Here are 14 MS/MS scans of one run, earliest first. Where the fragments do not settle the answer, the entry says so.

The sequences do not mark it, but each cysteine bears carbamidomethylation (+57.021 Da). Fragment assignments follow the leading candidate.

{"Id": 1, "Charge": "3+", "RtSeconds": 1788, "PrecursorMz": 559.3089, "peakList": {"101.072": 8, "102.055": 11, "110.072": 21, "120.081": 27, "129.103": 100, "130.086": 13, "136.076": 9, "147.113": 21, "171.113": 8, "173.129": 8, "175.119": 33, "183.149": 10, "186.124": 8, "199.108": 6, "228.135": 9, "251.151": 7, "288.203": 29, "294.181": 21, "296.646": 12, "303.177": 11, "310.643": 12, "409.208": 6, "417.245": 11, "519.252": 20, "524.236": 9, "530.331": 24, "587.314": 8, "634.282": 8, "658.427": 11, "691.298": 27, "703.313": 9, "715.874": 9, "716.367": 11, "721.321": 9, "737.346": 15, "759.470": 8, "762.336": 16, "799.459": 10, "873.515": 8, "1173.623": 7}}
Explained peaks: 175.119 y1, 288.203 y2, 120.081 immonium F, 530.331 y4, 102.055 immonium E, 716.367 y12-NH3^2, 417.245 y3, 658.427 y5, 715.874 y12-H2O^2, 759.470 y6, 873.515 y7, 587.314 y10^2, 101.072 immonium Q, 1173.623 y10
Proposed peptide: KVQFGNENTKLELR [99%]
PTMs: none
Precursor error: -0.3 ppm
Stretches of unproven order: K1-F4, G5-E7

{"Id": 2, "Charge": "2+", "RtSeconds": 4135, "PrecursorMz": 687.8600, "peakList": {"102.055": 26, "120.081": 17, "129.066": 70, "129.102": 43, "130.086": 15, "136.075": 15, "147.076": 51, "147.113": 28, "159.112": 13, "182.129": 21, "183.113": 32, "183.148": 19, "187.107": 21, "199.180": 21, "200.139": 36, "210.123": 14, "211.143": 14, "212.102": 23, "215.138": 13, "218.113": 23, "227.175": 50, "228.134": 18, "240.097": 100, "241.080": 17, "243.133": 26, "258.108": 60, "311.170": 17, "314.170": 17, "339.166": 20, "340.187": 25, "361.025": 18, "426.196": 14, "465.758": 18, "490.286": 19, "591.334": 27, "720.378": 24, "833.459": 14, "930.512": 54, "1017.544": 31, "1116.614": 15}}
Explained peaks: 240.097 b2-H2O, 258.108 b2, 930.512 y8, 129.102 y1-H2O, 200.139 internal QV-CO, 1017.544 y9, 147.113 y1, 591.334 y5, 243.133 internal LE, 102.055 a1, 340.187 internal PLE, 720.378 y6, 187.107 internal VS, 339.166 b3-H2O, 183.148 internal PL-CO, 490.286 y4, 465.758 y8^2, 228.134 internal QV, 241.080 b2-NH3, 1116.614 y10, 130.086 y1-NH3, 833.459 y7, 211.143 internal PL, 426.196 b4-H2O, 215.138 internal TL, 159.112 internal VS-CO
Proposed peptide: EQVSPLETTLEK with an M+1 precursor [90%]
PTMs: none
Stretches of unproven order: E1-Q2, T9-E11

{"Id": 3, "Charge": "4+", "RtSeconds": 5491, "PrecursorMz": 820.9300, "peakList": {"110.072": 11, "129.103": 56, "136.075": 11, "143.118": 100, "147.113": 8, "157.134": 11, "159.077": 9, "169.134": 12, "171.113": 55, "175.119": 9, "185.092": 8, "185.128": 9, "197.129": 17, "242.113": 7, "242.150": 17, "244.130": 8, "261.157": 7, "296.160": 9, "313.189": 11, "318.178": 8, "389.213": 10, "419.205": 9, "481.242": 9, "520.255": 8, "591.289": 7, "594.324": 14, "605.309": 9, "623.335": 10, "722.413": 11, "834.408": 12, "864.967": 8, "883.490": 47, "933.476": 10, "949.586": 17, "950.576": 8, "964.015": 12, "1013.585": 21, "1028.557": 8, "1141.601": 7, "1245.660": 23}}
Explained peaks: 143.118 a2, 129.103 y1-H2O, 171.113 b2, 1245.660 y13, 242.150 b3, 197.129 internal PV, 834.408 y9, 964.015 y20^2, 169.134 internal PV-CO, 313.189 internal PSK, 157.134 internal IA-CO, 389.213 y4, 623.335 y13^2, 933.476 y10, 296.160 internal PPT, 185.128 internal IA, 159.077 internal AS, 185.092 internal PS, 147.113 y1, 520.255 y5, 244.130 y2-NH3, 318.178 y3, 864.967 y18^2, 261.157 y2, 591.289 y6
Proposed peptide: GIASTSDPPTAN[+0.9840]IKPTPVVSTPSKVTAAAMAGNK [80%]; GIASTSDPPTANIKPTPVVSTPSKVTAAAMAGNK with an M+1 precursor [10%]

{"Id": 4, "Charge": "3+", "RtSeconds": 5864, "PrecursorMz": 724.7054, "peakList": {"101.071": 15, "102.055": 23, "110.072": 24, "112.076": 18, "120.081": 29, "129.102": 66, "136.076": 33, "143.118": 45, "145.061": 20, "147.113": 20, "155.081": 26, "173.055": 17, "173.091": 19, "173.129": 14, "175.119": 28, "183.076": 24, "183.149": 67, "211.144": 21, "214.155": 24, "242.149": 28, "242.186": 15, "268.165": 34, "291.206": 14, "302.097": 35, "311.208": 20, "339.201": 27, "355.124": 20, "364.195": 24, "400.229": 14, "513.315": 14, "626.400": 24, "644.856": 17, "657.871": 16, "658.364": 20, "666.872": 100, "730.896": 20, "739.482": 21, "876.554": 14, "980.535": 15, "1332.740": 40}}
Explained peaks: 666.872 y13^2, 1332.740 y13, 302.097 internal N[+0.9840]GE, 268.165 internal PIG, 175.119 y1, 242.149 internal IGA, 339.201 internal PIGA, 110.072 immonium H, 626.400 y6, 183.076 b2-H2O, 102.055 a1, 739.482 y7, 658.364 y13-NH3^2, 730.896 y15^2, 355.124 b4-H2O, 173.091 a2, 657.871 y13-H2O^2, 513.315 y5, 400.229 y4, 876.554 y8
Proposed peptide: EAN[+0.9840]GEPIGAPGTSNHLLLAGPR [90%]
PTMs: deamidation on N3
Precursor error: -1.3 ppm
Stretches of unproven order: E1-I7, G8-A9, P10-N14, A19-P21

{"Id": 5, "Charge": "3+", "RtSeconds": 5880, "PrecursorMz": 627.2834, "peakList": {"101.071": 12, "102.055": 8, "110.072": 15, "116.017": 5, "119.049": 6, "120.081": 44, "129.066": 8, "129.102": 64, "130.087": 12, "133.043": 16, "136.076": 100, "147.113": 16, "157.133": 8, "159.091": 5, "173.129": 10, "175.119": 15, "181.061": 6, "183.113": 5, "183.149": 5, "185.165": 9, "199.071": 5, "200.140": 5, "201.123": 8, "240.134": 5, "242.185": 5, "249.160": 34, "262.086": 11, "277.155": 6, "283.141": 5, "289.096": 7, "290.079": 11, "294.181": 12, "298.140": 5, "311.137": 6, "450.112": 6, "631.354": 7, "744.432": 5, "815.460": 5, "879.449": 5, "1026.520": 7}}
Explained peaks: 136.076 immonium Y, 129.102 y1-H2O, 120.081 immonium F, 249.160 a2, 147.113 y1, 133.043 immonium C(cam), 294.181 y2, 130.087 y1-NH3, 101.071 immonium Q, 290.079 internal CE, 262.086 internal CE-CO, 102.055 immonium E, 289.096 internal CQ, 1026.520 y8, 450.112 internal CEC, 277.155 b2, 879.449 y7, 242.185 internal LK
Proposed peptide: YLCECQFDDNLKFK [90%]
PTMs: only the fixed ones
Precursor error: +0.2 ppm
Stretches of unproven order: Y1-L2, C3-Q6, D8-K12

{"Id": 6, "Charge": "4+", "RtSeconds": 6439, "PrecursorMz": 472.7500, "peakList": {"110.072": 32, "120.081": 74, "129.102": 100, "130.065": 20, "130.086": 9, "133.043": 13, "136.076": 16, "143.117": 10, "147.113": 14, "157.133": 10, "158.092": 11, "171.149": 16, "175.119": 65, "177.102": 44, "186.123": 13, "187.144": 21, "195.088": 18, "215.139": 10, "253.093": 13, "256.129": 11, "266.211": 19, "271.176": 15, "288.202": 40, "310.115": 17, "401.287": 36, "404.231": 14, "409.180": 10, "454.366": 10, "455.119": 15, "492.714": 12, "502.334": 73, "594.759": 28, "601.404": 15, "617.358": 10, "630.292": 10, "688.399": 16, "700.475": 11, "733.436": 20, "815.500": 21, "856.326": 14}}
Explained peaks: 120.081 immonium F, 502.334 y4, 175.119 y1, 177.102 a2, 288.202 y2, 401.287 y3, 110.072 immonium H, 594.759 b11^2, 815.500 y7, 187.144 internal TL-CO, 195.088 internal GH, 310.115 internal GHD, 271.176 y2-NH3, 601.404 y5, 404.231 b4, 253.093 internal HD, 133.043 immonium C(cam), 158.092 y1-NH3, 700.475 y6, 215.139 internal TL
Proposed peptide: GFKATDCVGHDVVTLLR [99%]
PTMs: only the fixed ones
Precursor error: +1.9 ppm
Stretches of unproven order: G1-A4, T5-H10

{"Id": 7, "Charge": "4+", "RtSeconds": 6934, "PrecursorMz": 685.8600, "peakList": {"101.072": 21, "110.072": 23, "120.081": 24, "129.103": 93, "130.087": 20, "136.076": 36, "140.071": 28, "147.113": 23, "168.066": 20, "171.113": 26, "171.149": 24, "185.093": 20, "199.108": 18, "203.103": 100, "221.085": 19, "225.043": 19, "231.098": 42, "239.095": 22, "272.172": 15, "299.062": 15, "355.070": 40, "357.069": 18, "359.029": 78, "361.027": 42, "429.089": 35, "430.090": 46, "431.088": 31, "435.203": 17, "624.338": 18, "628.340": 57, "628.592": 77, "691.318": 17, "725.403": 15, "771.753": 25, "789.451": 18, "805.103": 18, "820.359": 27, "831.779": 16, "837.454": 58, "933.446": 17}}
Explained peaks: 203.103 a2, 129.103 y1-H2O, 628.592 y22^4 M+1, 837.454 y22^3, 628.340 y22^4, 231.098 b2, 820.359 y6, 147.113 y1, 101.072 immonium Q, 130.087 y1-NH3, 805.103 y21^3, 691.318 y5, 435.203 y3, 933.446 y7
Proposed peptide: TEPTGPKLEALRAEVSKLEQQCQK [90%]
PTMs: only the fixed ones
Precursor error: -4.2 ppm
Stretches of unproven order: T1-E2, T4-K17, C22-Q23

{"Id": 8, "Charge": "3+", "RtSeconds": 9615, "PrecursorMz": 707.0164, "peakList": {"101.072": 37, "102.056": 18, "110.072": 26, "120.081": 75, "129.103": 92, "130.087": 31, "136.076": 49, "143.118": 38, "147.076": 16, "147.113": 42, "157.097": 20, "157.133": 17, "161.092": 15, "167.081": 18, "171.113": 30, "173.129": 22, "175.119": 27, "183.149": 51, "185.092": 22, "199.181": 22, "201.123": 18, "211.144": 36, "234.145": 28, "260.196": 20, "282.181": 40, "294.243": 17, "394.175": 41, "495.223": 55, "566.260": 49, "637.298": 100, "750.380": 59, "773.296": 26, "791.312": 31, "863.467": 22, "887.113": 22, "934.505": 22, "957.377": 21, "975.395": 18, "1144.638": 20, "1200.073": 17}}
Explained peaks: 637.298 y6, 129.103 y1-H2O, 750.380 y7, 495.223 y4, 183.149 internal PL-CO, 566.260 y5, 147.113 y1, 394.175 y3, 282.181 internal PLA, 101.072 immonium Q, 211.144 internal PL, 130.087 y1-NH3, 791.312 b8, 234.145 y2, 934.505 y9, 863.467 y8, 185.092 internal PS, 157.097 internal PS-CO, 1144.638 y11, 975.395 b10, 167.081 internal PS-H2O, 161.092 a2
Proposed peptide: TSGSQDSQPSPLALLAATCSK [99%]
PTMs: only the fixed ones
Precursor error: +0.5 ppm
Stretches of unproven order: T1-Q8, P9-S10, P11-L12

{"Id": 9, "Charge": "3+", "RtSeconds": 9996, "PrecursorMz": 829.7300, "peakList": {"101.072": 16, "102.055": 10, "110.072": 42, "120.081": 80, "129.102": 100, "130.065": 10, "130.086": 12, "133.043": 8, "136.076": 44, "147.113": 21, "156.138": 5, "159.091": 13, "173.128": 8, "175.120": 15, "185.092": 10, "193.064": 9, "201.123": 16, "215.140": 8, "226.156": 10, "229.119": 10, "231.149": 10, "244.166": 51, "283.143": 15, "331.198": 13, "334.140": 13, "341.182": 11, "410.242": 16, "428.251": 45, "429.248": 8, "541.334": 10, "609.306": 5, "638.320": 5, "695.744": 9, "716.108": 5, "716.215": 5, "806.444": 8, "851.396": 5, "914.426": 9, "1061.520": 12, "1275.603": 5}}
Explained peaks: 129.102 y1-H2O, 120.081 immonium F, 244.166 y2, 428.251 y4, 110.072 immonium H, 147.113 y1, 101.072 immonium Q, 410.242 y4-H2O, 331.198 y3, 334.140 internal FGE, 1061.520 b9, 130.086 y1-NH3, 102.055 immonium E, 185.092 internal PS, 226.156 y2-H2O, 541.334 y5, 133.043 immonium C(cam), 806.444 y7, 609.306 b5, 1275.603 b11
Proposed peptide: KFFGEFTGFVDM[+15.9949]CVQHIPSPK [99%]
PTMs: oxidation on M12
Precursor error: -3.3 ppm
Stretches of unproven order: K1-E5, F6-F9, V10-D11, M12-V14, Q15-H16

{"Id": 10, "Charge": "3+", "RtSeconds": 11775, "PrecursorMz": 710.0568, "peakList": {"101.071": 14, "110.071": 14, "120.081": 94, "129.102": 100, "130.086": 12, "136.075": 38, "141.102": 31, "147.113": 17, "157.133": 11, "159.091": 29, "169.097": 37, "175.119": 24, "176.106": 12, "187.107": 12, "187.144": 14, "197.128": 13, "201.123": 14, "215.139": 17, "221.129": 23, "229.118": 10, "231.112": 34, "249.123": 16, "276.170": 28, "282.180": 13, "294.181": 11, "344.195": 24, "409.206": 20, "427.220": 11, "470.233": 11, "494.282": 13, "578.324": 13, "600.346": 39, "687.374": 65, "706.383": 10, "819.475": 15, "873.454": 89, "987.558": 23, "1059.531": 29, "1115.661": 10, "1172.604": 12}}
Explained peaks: 129.102 y1-H2O, 120.081 immonium F, 276.170 y2-H2O, 987.558 y9, 147.113 y1, 819.475 y7, 101.071 a2, 282.180 internal PAL, 494.282 y9^2, 578.324 y5, 197.128 y3^2, 130.086 y1-NH3, 294.181 y2, 470.233 b5, 706.383 y6
Proposed peptide: AGQNVVLSGFPAPALQANVFK [90%]
PTMs: none
Precursor error: +0.4 ppm
Stretches of unproven order: A1-V5, V6-A12, P13-A14, A17-N18

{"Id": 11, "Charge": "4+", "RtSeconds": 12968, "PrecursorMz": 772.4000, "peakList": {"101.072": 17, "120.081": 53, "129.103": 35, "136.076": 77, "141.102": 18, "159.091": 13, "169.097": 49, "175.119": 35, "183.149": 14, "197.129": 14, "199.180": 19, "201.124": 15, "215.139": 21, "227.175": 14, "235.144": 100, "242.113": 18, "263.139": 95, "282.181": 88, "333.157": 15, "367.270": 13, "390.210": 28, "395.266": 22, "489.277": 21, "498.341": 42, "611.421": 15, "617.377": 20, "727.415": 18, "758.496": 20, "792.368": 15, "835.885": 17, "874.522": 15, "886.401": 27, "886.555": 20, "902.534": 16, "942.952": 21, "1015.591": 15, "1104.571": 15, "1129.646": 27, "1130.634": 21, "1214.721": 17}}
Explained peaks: 235.144 a2, 263.139 b2, 282.181 internal PAL, 136.076 immonium Y, 120.081 immonium F, 169.097 internal PA, 175.119 y1, 390.210 y4, 886.401 y16^2, 395.266 internal PALI, 215.139 internal LT, 942.952 y17^2, 489.277 y5, 617.377 y6, 199.180 internal LI-CO, 141.102 internal PA-CO, 835.885 y15^2, 101.072 immonium Q, 1104.571 y10, 333.157 internal FGQ, 874.522 y8, 201.124 internal VT, 792.368 y14^2, 227.175 internal LI, 197.129 internal VP
Proposed peptide: VYVPALIFGQLLTSSNYDDDEKKVTGGR with an M+1 precursor [75%]; VYVPALIFGQ[+0.9840]LLTSSNYDDDEKKVTGGR [15%]

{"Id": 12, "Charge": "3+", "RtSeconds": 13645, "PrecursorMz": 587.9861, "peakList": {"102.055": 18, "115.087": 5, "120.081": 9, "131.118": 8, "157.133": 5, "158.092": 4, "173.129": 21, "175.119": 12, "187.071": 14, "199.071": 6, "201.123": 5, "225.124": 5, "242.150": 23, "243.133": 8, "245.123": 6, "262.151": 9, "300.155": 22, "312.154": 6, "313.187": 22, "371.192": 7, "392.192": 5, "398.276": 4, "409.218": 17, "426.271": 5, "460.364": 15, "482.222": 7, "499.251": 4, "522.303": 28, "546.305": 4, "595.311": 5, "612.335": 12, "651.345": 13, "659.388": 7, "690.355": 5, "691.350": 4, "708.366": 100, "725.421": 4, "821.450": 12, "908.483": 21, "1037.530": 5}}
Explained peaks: 708.366 y6, 522.303 y4, 242.150 b2, 313.187 b3, 300.155 internal IGE, 908.483 y8, 173.129 internal SI-CO, 102.055 immonium E, 409.218 y3, 187.071 internal GE, 651.345 y5, 175.119 y1, 821.450 y7, 612.335 b6, 262.151 y2, 120.081 immonium F, 243.133 internal EL, 371.192 internal AIGE, 245.123 y2-NH3, 225.124 b2-NH3, 392.192 y3-NH3, 201.123 internal SI, 690.355 y6-H2O, 426.271 b4, 1037.530 y9, 595.311 b6-NH3, 158.092 y1-NH3, 725.421 b7, 398.276 a4
Proposed peptide: LQAIGELESIGELFSR [99%]
PTMs: none
Precursor error: +3.2 ppm
Stretches of unproven order: L1-Q2, G5-E6

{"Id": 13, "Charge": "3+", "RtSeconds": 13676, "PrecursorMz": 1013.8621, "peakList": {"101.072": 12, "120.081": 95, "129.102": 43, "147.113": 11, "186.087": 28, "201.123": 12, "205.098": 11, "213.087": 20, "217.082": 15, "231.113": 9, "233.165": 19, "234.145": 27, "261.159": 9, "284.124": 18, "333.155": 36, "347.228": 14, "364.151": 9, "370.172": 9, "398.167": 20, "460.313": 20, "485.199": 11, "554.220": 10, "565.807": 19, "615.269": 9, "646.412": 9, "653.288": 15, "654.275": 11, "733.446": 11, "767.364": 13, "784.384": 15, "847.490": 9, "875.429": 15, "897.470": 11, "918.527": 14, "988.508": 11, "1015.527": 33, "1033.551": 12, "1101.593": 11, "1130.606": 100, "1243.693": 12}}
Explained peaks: 1130.606 y11, 120.081 immonium F, 129.102 y1-H2O, 333.155 internal FGQ, 186.087 internal GQ, 234.145 y2, 460.313 y4, 213.087 internal PD, 398.167 internal PDAN, 565.807 y11^2, 233.165 a2, 284.124 internal PDA, 217.082 internal SE, 875.429 b7, 918.527 y9, 347.228 y3, 1243.693 y12, 101.072 immonium Q, 201.123 internal LS, 1033.551 y10, 988.508 b8, 147.113 y1, 733.446 y7, 205.098 internal FG, 1101.593 b9, 485.199 internal PDANS, 261.159 b2, 847.490 y8, 646.412 y6, 364.151 internal SEF
Proposed peptide: LFKNQEDLLSEFGQFLPDANSSVLLSK [99%]
PTMs: none
Precursor error: +1.4 ppm
Stretches of unproven order: L1-F2, K3-D7, S10-F15, S22-V23

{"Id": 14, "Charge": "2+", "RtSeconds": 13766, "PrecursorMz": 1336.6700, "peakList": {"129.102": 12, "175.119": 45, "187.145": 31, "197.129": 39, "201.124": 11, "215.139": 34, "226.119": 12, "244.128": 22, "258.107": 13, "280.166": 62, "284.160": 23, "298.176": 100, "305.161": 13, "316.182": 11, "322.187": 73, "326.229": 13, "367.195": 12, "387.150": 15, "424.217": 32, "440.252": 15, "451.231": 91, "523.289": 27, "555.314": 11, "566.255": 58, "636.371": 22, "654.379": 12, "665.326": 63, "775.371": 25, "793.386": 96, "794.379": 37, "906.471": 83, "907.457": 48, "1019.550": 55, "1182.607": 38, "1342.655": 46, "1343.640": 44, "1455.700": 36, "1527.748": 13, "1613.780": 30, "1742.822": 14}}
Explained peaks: 298.176 b3-H2O, 793.386 y6, 451.231 y3, 906.471 y7, 322.187 y2, 665.326 y5, 566.255 y4, 1019.550 y8, 1342.655 y10, 175.119 y1, 197.129 b2-H2O, 1182.607 y9, 215.139 b2, 187.145 a2, 1613.780 y13, 775.371 y6-H2O, 244.128 internal SGV, 387.150 internal QEE, 1742.822 y14, 258.107 internal QE, 305.161 y2-NH3, 654.379 b7-H2O, 226.119 internal SGV-H2O, 201.124 internal LS, 555.314 b6-H2O, 316.182 b3
Proposed peptide: LTTLSGVQEESALCYLLQVDEFR with an M+1 precursor [90%]
PTMs: only the fixed ones
Stretches of unproven order: L1-T2, L4-E9, S11-L13

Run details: Material from Homo sapiens was analysed. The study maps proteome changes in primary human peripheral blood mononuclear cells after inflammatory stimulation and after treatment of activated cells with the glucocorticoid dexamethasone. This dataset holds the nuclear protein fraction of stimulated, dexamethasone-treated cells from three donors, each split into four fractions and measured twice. Digestion protease: trypsin. The experiment used HCD for fragmentation.